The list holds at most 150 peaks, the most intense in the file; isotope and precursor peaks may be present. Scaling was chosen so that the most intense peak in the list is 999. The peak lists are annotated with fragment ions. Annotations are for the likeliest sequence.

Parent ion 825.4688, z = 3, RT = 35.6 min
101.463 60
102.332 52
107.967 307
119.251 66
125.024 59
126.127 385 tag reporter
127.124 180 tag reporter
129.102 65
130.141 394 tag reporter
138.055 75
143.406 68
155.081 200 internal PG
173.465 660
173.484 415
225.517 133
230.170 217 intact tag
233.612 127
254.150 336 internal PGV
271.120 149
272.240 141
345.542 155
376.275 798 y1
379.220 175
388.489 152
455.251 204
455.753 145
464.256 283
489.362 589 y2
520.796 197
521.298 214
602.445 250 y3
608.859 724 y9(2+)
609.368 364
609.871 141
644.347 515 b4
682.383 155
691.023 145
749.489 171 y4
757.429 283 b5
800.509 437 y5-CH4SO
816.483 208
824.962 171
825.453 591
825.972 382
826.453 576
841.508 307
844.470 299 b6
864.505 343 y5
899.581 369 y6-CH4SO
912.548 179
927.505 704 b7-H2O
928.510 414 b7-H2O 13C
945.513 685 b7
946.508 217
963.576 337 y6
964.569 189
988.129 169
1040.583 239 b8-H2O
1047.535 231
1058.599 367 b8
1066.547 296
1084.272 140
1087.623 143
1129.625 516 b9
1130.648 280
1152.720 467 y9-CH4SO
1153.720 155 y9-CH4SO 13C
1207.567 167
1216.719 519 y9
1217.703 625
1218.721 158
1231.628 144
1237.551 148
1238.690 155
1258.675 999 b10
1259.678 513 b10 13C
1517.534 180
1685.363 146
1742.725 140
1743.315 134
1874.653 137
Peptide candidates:
1. [+229.1629]-ELGDISTLAEPGVVDM[+15.9949]LIK[+229.1629] (99%)
Modified residues: a TMT 6/10/11-plex tag on the N-terminus, oxidation on M16 and a TMT 6/10/11-plex tag on K19 | Elemental formula: C104[13C]8H190N22[15N]2O35S | Calculated mass: 2473.3755 Da | Precursor mass error: +3.7 ppm | Bond coverage: 13 of 18 | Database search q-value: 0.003 | Precursor neutral mass: 2473.385 Da | Order not fixed by the main ion series: E1-D4, P11-V13

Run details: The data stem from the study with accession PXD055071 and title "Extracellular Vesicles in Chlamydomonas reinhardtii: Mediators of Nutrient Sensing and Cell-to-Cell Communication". The sample was taken from Chlamydomonas reinhardtii. Sample conditions: material: extracellular vesicles from culture medium. Protein cleavage by trypsin. Spectra from Orbitrap Fusion, fragmentation method HCD.